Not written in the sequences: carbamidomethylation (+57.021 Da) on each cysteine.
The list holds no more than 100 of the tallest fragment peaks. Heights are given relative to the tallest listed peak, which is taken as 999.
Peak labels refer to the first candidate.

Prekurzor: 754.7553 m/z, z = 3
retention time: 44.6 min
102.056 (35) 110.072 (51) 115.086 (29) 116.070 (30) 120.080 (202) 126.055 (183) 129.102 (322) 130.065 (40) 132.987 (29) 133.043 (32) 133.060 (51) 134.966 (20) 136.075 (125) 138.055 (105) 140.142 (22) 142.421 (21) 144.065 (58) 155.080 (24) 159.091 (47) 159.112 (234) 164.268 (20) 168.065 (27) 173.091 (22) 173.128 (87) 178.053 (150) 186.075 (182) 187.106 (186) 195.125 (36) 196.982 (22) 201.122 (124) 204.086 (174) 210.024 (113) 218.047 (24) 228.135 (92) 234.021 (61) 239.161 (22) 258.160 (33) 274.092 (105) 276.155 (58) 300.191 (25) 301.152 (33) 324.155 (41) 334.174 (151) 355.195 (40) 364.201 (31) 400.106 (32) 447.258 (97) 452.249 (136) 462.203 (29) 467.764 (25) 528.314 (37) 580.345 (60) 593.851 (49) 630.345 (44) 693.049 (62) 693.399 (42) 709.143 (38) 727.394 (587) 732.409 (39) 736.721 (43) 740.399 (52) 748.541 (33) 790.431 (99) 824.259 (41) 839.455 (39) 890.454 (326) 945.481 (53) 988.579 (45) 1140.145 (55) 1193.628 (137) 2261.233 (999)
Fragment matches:
276.155	y2 +KE
630.345	y5 +PEK
727.394	y6 +P
364.201	y6++
890.454	y7 +Y
187.106	b2 +SV
334.174	b3 +F
447.258	b4 +L
988.579	b9
355.195	y6-H2O++
159.112	a2
324.155	internal-PPE
452.249	internal-PPEK
580.345	internal-PPEKK
102.056	imm(E)
120.080	imm(F)
136.075	imm(Y)
159.091	imm(W)
Likeliest peptide: SVFLIKGDKVWVYPPEKKE [90%]
Theoretical neutral mass: 2261.2460 Da
Precursor error: -0.8 ppm
Explained intensity: 36%
Cleavages seen: 8 of 18
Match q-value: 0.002
Taxon: Homo sapiens
Precursor neutral mass: 2261.244 Da

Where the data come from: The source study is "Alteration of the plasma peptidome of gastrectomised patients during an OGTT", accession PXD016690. Material from Homo sapiens was analysed. Conditions of this sample: material: blood plasma; extract: acetonitrile precipitation and HLB solid-phase extraction (peptides). Measurement was carried out with no protease digestion. Which instrument? Q Exactive.